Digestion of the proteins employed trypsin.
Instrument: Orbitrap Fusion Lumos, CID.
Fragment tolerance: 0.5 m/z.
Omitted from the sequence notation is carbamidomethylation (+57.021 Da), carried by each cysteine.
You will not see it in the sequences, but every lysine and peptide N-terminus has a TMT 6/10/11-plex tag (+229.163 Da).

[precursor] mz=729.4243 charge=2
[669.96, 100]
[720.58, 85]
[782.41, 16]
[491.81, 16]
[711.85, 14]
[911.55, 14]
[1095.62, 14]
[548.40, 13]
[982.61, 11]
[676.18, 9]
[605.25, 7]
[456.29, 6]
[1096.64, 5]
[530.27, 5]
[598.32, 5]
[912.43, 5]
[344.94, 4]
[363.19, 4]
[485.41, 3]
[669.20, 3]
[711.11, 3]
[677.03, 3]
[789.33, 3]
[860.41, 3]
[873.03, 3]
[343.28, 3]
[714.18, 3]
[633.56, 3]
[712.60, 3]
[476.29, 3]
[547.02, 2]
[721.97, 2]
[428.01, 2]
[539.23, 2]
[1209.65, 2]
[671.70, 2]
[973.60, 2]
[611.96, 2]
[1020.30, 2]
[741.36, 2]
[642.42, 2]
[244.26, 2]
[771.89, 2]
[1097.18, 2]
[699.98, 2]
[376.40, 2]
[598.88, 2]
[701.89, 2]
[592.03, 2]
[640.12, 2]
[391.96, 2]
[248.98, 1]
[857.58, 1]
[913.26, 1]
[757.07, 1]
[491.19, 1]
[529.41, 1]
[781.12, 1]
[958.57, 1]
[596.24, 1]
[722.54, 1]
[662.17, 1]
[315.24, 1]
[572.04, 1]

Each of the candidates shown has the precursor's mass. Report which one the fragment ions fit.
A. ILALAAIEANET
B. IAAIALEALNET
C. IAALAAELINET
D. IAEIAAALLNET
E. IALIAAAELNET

It is B, IAAIALEALNET. b and y ions that find a matching peak: 10 for A, 17 for B, 13 for C, 7 for D and 12 for E.

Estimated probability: 0.99
Ion assignments: p-H2O++ = 720.58; b(6) = 782.41; b(7) = 911.55; b(9) = 1095.62; b(8) = 982.61; y(6) = 676.18; b(9) isotope = 1096.64; y(5)-NH3 = 530.27; b(4) = 598.32; b(7) isotope = 912.43; y(3)-H2O = 344.94; y(3) = 363.19; b(3) = 485.41; b(5) = 669.20; y(6) isotope = 677.03; y(7) = 789.33; y(8) = 860.41; b(1) = 343.28; y(4) = 476.29; y(5) = 547.02; b(10) = 1209.65; y(9) = 973.60